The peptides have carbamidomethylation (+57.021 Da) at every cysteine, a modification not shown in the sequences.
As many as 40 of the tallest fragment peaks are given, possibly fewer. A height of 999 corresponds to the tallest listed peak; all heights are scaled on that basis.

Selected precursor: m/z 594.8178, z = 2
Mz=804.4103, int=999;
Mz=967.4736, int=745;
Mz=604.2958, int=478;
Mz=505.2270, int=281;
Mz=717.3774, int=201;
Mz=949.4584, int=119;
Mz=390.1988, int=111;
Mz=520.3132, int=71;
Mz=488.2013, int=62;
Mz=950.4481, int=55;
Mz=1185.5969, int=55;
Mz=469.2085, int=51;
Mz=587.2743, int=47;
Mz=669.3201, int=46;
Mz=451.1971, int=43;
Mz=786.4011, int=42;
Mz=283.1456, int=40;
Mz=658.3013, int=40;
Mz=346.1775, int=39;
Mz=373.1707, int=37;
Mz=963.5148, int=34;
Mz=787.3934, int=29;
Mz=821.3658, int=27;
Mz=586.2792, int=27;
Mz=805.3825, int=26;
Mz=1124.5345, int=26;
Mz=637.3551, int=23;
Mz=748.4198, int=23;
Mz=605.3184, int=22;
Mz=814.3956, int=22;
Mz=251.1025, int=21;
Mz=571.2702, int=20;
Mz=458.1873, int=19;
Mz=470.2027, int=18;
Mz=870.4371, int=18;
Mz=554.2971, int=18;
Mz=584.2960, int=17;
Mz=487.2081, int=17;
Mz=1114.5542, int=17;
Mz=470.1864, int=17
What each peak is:
- y4, 520.3132
- y6, 748.4198
- y8, 963.5148
- b5, 554.2971
- b6, 669.3201
Top candidate: PQSQIDPYIK (less likely, 25%); or PQSQLDPYIK (less likely, 25%)
Leucine and isoleucine cannot be told apart here.
Precursor neutral mass: 1187.621 Da

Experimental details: The analysed material came from Chryseobacterium nematophagum. Experimental condition: material: culture supernatant (secreted proteins); genotype: wild type; time: overnight culture; extract: TCA precipitation. Proteins were proteolysed with trypsin. The instrument was timsTOF HT.